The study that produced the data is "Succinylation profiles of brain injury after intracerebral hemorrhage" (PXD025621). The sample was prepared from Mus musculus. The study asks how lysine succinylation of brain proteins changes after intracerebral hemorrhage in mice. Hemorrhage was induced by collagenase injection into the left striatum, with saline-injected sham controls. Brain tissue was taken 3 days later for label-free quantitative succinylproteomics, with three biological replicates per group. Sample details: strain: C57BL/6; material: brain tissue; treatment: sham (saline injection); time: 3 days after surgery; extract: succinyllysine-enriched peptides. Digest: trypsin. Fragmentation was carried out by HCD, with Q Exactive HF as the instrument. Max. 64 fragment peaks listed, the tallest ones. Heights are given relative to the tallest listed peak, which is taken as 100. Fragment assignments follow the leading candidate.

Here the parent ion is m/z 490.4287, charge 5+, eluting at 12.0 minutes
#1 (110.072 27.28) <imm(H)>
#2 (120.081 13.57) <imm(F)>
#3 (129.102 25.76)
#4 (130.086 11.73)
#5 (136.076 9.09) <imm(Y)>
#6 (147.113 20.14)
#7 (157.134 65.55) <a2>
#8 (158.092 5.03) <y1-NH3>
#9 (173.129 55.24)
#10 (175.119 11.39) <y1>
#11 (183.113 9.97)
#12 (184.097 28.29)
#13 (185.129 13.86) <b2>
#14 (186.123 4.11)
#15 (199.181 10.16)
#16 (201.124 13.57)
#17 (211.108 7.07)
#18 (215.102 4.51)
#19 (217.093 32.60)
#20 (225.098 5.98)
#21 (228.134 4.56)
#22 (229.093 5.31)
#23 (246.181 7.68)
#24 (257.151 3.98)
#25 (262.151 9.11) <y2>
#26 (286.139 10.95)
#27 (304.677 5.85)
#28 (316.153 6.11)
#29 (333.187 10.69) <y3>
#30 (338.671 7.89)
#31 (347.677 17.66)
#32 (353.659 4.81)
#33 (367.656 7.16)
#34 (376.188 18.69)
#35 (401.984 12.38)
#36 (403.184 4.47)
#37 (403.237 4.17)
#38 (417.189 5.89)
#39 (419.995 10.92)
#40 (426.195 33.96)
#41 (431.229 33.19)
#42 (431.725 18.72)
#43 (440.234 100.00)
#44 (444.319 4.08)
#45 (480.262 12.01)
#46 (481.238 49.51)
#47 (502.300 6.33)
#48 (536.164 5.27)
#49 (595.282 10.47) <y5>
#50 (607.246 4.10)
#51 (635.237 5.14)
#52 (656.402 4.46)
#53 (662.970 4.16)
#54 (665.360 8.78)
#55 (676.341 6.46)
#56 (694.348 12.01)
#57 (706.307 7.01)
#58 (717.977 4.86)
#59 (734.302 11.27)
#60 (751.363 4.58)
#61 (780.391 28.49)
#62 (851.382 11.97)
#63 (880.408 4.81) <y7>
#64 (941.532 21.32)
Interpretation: ALLNNSHYYHM[Oxidation]AHGK[Succinyl]DFASR 90%
Molecular formula: C107H154N32O33S; Theoretical neutral mass: 2447.1077 Da; Precursor mass error: -0.2 ppm; Source protein: Dihydrolipoyl dehydrogenase, mitochondrial (Dld, O08749); Location: 90-109; Taxon: Mus musculus